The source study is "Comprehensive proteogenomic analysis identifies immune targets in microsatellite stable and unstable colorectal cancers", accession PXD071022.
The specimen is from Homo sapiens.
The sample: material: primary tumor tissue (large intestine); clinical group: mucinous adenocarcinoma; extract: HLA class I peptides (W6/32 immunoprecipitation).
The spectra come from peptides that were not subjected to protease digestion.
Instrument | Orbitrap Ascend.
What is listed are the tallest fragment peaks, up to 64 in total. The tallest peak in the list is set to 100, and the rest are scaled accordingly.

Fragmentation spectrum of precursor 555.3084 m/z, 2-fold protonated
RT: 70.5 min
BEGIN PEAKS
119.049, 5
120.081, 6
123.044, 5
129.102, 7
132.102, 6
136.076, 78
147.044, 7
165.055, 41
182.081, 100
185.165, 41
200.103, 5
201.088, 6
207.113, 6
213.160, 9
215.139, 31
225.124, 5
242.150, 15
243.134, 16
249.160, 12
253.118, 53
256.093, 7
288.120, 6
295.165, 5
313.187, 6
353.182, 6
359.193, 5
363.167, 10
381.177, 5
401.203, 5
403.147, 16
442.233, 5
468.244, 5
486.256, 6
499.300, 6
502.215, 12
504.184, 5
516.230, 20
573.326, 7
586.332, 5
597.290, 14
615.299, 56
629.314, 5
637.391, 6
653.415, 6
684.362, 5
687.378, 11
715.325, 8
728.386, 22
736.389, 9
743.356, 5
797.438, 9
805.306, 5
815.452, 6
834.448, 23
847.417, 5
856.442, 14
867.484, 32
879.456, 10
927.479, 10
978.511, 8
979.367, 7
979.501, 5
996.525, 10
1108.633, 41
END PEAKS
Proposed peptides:
1. IETEKTLYL: 99%
PTMs: none
Formula: C51H84N10O17
Mass error: +0.6 ppm
Intensity explained: 25%
Cleavages seen: 5 of 8
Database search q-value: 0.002
Observed mass: 1108.602 Da
Labelled peaks: 132.10 y1, 295.17 y2, 637.39 y5, 867.48 y7, 996.53 y8, 243.13 b2, 815.45 b7, 978.51 b8, 979.50 y8-NH3, 225.12 b2-H2O, 684.36 b6-H2O, 797.44 b7-H2O, 215.14 a2, 359.19 int TEK, 136.08 Y immonium
Further peaks fit a co-eluting peptide: VIDSAELQAY (2+, m/z 554.78): 182.08 y1, 213.16 b2, 253.12 y2, 381.18 y3, 486.26 b5, 615.30 b6, 728.39 b7, 856.44 b8, 927.48 b9